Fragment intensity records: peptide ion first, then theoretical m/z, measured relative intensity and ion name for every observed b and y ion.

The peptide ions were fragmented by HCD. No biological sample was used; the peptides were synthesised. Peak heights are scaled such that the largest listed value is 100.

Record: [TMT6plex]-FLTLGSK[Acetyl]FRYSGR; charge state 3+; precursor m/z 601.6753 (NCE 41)
175.119  71.0% = y1
232.140  10.0% = y2
319.172  36.0% = y3
377.239  91.0% = b1
478.259  9.0% = y7^2
482.236  78.0% = y4
490.323  100.0% = b2
521.775  10.0% = y8^2
591.370  98.0% = b3
606.828  18.0% = y10^2
657.352  37.0% = y11^2
661.395  11.0% = b9^2
704.454  27.0% = b4
713.894  51.0% = y12^2
761.476  44.0% = b5
814.954  30.0% = b12^2
848.508  25.0% = b6
1018.613  10.0% = b7

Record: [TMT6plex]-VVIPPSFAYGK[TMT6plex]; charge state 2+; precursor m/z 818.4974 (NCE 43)
329.239  90.0% = b1
376.276  10.0% = y1
428.307  100.0% = b2
433.297  22.0% = y2
499.779  1.0% = y7^2
541.391  27.0% = b3
548.305  6.0% = y8^2
596.361  18.0% = y3
667.398  10.0% = y4
814.466  5.0% = y5
901.498  7.0% = y6
998.551  13.0% = y7
1095.604  24.0% = y8

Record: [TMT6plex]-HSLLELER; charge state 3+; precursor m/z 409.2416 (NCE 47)
175.119  71.0% = y1
184.118  40.0% = b1^2
227.634  12.0% = b2^2
304.162  14.0% = y2
367.229  100.0% = b1
417.246  20.0% = y3
454.261  60.0% = b2
546.288  16.0% = y4
567.345  6.0% = b3
659.372  7.0% = y5

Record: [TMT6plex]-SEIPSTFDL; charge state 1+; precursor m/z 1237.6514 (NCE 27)
317.202  3.0% = b1
446.245  32.0% = b2
559.329  100.0% = b3
656.382  4.0% = b4
679.330  24.0% = y6
743.414  7.0% = b5
792.414  3.0% = y7
844.461  12.0% = b6
991.530  10.0% = b7
1106.557  33.0% = b8

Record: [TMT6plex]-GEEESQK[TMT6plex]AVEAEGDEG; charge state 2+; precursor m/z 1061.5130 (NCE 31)
287.192  16.0% = b1
416.234  30.0% = b2
506.173  11.0% = y5
545.277  28.0% = b3
577.210  12.0% = y6
659.356  48.0% = b8^2
674.319  40.0% = b4
706.253  8.0% = y7
708.890  68.0% = b9^2
761.352  17.0% = b5
773.412  100.0% = b10^2
808.930  45.0% = b11^2
873.452  88.0% = b12^2
889.410  16.0% = b6
901.962  13.0% = b13^2
959.476  53.0% = b14^2
1023.997  8.0% = b15^2
1233.616  16.0% = y10
1246.668  13.0% = b7
1317.705  16.0% = b8
1361.675  5.0% = y11
1416.773  11.0% = b9
1448.707  8.0% = y12

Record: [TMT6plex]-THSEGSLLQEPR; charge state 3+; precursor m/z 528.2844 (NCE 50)
175.119  57.0% = y1
234.642  44.0% = b2^2
272.172  100.0% = y2
278.158  24.0% = b3^2
331.218  61.0% = b1
342.679  7.0% = b4^2
371.190  13.0% = b5^2
401.214  6.0% = y3
414.706  2.0% = b6^2
468.277  49.0% = b2
529.273  16.0% = y4
555.309  11.0% = b3
642.357  15.0% = y5
684.351  8.0% = b4
741.373  8.0% = b5
755.441  3.0% = y6
828.405  3.0% = b6
842.473  1.0% = y7
899.495  4.0% = y8
941.489  1.0% = b7

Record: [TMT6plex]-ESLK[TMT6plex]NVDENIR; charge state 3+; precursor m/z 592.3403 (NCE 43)
175.119  95.0% = y1
288.203  18.0% = y2
359.213  40.0% = b1
402.246  39.0% = y3
446.245  38.0% = b2
458.797  35.0% = b4^2
515.818  47.0% = b5^2
531.289  100.0% = y4
559.329  18.0% = b3
565.353  14.0% = b6^2
608.846  6.0% = y8^2
622.866  86.0% = b7^2
646.315  14.0% = y5
665.388  3.0% = y9^2
687.387  25.0% = b8^2
708.904  13.0% = y10^2
744.409  19.0% = b9^2
745.384  10.0% = y6
800.951  10.0% = b10^2
859.427  15.0% = y7
1216.685  3.0% = y8

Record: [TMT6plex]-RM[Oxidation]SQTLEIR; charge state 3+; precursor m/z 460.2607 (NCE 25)
175.119  14.0% = y1
193.639  2.0% = b1^2
267.157  2.0% = b2^2
288.203  81.0% = y2
310.673  2.0% = b3^2
374.702  2.0% = b4^2
417.246  4.0% = y3
425.226  3.0% = b5^2
481.768  5.0% = b6^2
530.330  5.0% = y4
533.307  1.0% = b2
546.289  100.0% = b7^2
602.831  10.0% = b8^2
631.377  6.0% = y5
759.436  2.0% = y6
846.468  3.0% = y7

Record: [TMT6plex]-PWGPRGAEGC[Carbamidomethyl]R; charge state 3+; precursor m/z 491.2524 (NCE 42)
175.119  93.0% = y1
327.223  5.0% = b1
335.150  7.0% = y2
392.171  74.0% = y3
412.242  15.0% = b5^2
440.753  6.0% = b6^2
451.717  7.0% = y8^2
476.272  16.0% = b7^2
480.227  26.0% = y9^2
513.302  46.0% = b2
521.214  27.0% = y4
540.793  49.0% = b8^2
569.304  40.0% = b9^2
570.324  99.0% = b3
573.267  14.0% = y10^2
592.251  18.0% = y5
649.272  100.0% = y6

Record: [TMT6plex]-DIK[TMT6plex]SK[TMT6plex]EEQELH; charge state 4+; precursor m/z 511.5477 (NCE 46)
156.077  100.0% = y1
269.161  7.0% = y2
345.197  16.0% = b1
408.273  4.0% = b3^2
420.615  5.0% = b5^3
451.789  2.0% = b4^2
458.281  3.0% = b2
463.629  10.0% = b6^3
506.643  20.0% = b7^3
549.329  15.0% = b8^3
592.343  11.0% = b9^3
694.939  2.0% = b6^2
759.461  3.0% = b7^2
823.490  2.0% = b8^2

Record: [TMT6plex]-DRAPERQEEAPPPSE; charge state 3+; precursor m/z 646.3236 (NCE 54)
148.060  34.3% = y1
235.092  34.3% = y2
251.153  92.9% = b2^2
286.671  12.9% = b3^2
332.145  67.1% = y3
345.197  95.7% = b1
399.719  52.9% = b5^2
429.198  54.3% = y4
477.770  100.0% = b6^2
501.298  34.3% = b2
541.799  17.1% = b7^2
572.335  10.0% = b3
606.320  60.0% = b8^2
670.841  71.4% = b9^2
798.431  31.4% = b5